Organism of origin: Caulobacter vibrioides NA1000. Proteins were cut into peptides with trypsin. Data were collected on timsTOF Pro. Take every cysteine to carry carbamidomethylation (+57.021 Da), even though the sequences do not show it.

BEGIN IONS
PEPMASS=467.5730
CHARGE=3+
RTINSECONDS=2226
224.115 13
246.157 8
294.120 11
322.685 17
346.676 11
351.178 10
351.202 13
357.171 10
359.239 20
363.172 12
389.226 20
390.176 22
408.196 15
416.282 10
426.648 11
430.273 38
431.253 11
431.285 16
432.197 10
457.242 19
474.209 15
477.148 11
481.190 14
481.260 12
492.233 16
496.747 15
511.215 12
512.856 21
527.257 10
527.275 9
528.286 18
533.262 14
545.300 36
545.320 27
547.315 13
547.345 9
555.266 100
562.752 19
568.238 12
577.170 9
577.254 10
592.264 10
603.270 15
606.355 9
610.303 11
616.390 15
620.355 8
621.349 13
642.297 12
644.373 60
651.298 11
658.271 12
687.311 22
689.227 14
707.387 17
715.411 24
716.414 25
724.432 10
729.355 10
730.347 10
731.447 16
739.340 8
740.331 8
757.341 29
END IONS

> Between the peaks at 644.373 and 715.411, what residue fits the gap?
Delta = 71.038; match: alanine (A) (residue mass 71.037).

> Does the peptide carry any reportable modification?
No reportable modification.

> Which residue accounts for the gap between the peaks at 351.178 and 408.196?
Here the gap is 57.018, a match for glycine (G) with its residue mass of 57.021.

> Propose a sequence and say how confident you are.
* HNVGFMAVDALAR - almost certain

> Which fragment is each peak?
- a2, 224.115
- y2, 246.157
- y6(2+), 322.685
- b3, 351.178
- y3, 359.239
- b4, 408.196
- y4, 430.273
- a5, 527.275
- y5-NH3, 528.286
- y5, 545.300
- b5, 555.266
- y6, 644.373
- y7, 715.411
- b7-H2O, 739.340
- b7-NH3, 740.331
- b7, 757.341

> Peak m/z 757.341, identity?
The signal at m/z 757.341 corresponds to b7, namely the first 7 residues (HNVGFMA), charge 1+.

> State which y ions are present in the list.
y2, y3, y4, y5, y6 and y7.